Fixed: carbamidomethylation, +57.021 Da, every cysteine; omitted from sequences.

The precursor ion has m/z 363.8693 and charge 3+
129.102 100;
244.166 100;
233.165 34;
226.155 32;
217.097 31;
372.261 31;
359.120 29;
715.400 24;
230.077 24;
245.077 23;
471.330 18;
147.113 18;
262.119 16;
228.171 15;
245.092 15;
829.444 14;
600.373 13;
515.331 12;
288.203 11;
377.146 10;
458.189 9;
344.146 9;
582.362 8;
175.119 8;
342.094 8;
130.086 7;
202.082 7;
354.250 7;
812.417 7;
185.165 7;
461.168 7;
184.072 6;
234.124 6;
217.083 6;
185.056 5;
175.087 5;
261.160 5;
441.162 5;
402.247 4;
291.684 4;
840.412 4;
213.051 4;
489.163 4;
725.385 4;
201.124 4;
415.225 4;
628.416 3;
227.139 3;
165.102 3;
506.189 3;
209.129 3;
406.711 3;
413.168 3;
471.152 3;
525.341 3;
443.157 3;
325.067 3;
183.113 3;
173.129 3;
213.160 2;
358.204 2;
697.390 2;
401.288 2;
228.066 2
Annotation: 129.102 y1-H2O+; 130.086 y1-NH3+; 147.113 y1+; 226.155 y2-H2O+; 227.139 y2-NH3+; 233.165 a2+; 244.166 y2+; 261.160 b2+; 291.684 y5-H2O++; 344.146 internal DEV; 354.250 y3-H2O+; 358.204 y6++; 359.120 internal NDE; 372.261 y3+; 377.146 internal FND; 406.711 y7-NH3++; 415.225 y7++; 458.189 internal NDEV; 471.330 y4+; 506.189 internal FNDE; 582.362 y5-H2O+; 600.373 y5+; 697.390 y6-H2O+; 715.400 y6+; 812.417 y7-NH3+; 829.444 y7+
Likeliest peptide: LFNDEVKPK, 0.99
Modified residues: none | Chemical formula: C50H80N12O15 | Theoretical neutral mass: 1088.5866 Da | Share of listed intensity explained: 64% | Cleavages seen: 7 of 8 | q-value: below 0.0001 | Taxon: Sulfurospirillum multivorans

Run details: Species in the dataset: Sulfurospirillum multivorans and Sulfurospirillum cavolei NBRC 109482. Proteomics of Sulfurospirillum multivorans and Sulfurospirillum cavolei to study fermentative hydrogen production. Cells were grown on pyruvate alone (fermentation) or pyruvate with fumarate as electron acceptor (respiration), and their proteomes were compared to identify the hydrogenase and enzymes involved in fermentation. Sample conditions: material: cells; extract: crude extract, short SDS gel cleanup. Proteins were digested with trypsin. The spectra come from Orbitrap Fusion, and fragmentation was by HCD.